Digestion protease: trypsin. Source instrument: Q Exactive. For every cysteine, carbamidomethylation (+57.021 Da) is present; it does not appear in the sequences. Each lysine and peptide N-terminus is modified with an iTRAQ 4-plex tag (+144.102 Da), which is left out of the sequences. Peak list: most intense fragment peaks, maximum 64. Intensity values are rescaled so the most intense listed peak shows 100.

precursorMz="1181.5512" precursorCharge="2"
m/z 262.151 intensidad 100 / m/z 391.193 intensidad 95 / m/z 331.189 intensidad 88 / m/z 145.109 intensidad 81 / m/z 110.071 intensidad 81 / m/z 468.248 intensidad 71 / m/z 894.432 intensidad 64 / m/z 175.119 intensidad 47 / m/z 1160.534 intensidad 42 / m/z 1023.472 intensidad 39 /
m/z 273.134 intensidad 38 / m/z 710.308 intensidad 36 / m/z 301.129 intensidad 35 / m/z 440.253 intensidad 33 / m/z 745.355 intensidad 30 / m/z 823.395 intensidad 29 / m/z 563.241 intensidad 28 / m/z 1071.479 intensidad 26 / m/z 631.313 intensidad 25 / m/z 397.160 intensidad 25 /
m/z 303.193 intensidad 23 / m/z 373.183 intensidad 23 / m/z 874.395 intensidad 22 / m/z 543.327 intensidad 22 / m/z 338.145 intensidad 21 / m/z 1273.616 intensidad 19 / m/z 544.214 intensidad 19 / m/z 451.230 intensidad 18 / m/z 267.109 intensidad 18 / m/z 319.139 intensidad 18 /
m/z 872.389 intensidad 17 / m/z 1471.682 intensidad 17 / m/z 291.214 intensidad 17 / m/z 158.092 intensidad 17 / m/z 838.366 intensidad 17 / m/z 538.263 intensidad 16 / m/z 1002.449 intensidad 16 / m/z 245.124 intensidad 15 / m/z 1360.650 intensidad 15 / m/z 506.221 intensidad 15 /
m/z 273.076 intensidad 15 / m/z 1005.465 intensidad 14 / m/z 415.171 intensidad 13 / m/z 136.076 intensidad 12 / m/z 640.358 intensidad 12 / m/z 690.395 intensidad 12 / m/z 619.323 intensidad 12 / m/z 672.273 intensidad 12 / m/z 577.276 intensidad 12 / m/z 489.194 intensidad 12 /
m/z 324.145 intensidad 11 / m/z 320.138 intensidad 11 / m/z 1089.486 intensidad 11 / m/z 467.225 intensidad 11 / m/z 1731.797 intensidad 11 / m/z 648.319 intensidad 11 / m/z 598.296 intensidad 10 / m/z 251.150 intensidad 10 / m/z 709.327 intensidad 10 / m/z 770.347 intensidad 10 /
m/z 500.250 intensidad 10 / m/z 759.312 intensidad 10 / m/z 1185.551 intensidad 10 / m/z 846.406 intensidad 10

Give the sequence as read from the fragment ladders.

Taking the precursor at m/z 1181.5512 with its charge of 2+, we get a neutral mass of 2361.088 Da.

Series: y; read from: C-terminus; start: water plus a proton (19.018):
y1 175.119: +156.101 = R
y2 262.151: +87.032 = S
y3 391.193: +129.042 = E
y4 506.221: +115.028 = D
y5 563.241: +57.020 = G
y6 710.308: +147.067 = F
y7 823.395: +113.087 = L/I
y8 894.432: +71.037 = A
y9 1023.472: +129.040 = E
y10 1160.534: +137.062 = H
y11 1273.616: +113.082 = L/I
y12 1360.650: +87.034 = S
y? 1731.797: +371.147 = a gap, left open
From the final y ion to the whole peptide (MH+): 630.30 = a gap, left open

Series: b; read from: N-terminus; start: a proton (1.007):
b1 331.189: +330.182 = W with the terminal +144.10
b2 468.248: +137.059 = H
b3 631.313: +163.065 = Y
b4 745.355: +114.042 = N
b5 874.395: +129.040 = E
b6 1002.449: +128.054 = Q
b7 1089.486: +87.037 = S

Answer: the peptide is WHYNEQSLHEALFGDESR, with calculated mass 2361.090 Da. Note that the steps do not separate L from I.

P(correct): 99%
Annotated peaks:
110.07 → Imm-H
136.08 → Imm-Y
145.11 → tag ion
158.09 → y1-NH3
175.12 → y1
245.12 → y2-NH3
251.15 → internal LH
262.15 → y2
267.11 → internal HE
273.13 → internal HY-CO
301.13 → internal HY
303.19 → a1
320.14 → internal HEA-H2O
331.19 → b1
338.15 → internal HEA
373.18 → y3-H2O
391.19 → y3
415.17 → internal HYN
440.25 → a2
451.23 → internal LHEA
467.23 → internal SLHE
468.25 → b2
489.19 → y4-NH3
506.22 → y4
544.21 → internal HYNE
563.24 → y5
631.31 → b3
710.31 → y6
745.36 → b4
823.40 → y7
846.41 → a5
874.40 → b5
894.43 → y8
1002.45 → b6
1005.47 → y9-H2O
1023.47 → y9
1071.48 → b7-H2O
1089.49 → b7
1160.53 → y10
1185.55 → b8-NH3
1273.62 → y11
1360.65 → y12
1471.68 → y13-NH3
1731.80 → y15